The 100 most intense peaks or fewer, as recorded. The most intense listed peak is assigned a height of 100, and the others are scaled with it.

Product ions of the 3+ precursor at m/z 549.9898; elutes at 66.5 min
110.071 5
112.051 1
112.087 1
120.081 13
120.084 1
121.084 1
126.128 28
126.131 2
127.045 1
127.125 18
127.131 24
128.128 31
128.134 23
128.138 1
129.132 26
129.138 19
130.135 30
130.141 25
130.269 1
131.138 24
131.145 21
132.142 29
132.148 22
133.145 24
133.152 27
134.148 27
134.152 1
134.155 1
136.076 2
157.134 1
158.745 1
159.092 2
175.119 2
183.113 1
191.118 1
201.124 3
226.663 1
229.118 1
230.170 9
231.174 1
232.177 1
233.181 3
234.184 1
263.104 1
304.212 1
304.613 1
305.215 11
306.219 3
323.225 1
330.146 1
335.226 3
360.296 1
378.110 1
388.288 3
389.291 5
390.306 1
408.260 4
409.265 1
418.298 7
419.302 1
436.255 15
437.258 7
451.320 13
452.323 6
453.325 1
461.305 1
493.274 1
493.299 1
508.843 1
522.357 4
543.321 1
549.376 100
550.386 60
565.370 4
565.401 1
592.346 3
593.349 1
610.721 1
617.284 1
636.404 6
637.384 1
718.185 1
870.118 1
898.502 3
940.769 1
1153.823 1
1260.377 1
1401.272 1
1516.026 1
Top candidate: (tmtpro)-IFAFDLDAK(tmtpro)
How sure: 99%
Modifications: a TMTpro tag on the N-terminus and a TMTpro tag on K9 | Mass error: -3.2 ppm | Intensity explained: 64% | Backbone bonds with an ion: 7 of 8 | Protein match: 28S rRNA (cytosine-C(5))-methyltransferase (NSUN5, Q96P11) | Protein positions: 254-262 | Protein's organism: Homo sapiens | Neutral mass: 1646.948 Da | Stretches of unproven order: F4-D5
Peak labels: 451.320 is y1 +K(tmtpro), 522.357 is y2 +A, 637.384 is y3 +D, 418.298 is b1 +(tmtpro)-I, 565.370 is b2 +F, 636.404 is b3 +A, 898.502 is b5 +FD, 390.306 is a1, 120.081 is immonium F, 305.215 is tag ion, 126.128 is reporter, 126.131 is reporter, 127.125 is reporter, 127.131 is reporter, 128.128 is reporter, 128.134 is reporter, 128.138 is reporter, 129.132 is reporter, 129.138 is reporter, 130.135 is reporter, 130.141 is reporter, 131.138 is reporter, 131.145 is reporter, 132.142 is reporter, 132.148 is reporter, 133.145 is reporter, 133.152 is reporter, 134.148 is reporter, 134.152 is reporter, 134.155 is reporter, 121.084 is immonium F 13C, 306.219 is tag ion 13C, 419.302 is b1 13C, 452.323 is y1 13C, 453.325 is y1 13C2

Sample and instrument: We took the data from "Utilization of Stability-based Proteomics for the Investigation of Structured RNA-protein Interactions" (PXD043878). This sample is of Homo sapiens origin. Cleavage enzyme: trypsin. Mass spectrometer Orbitrap Exploris 480, fragmentation HCD.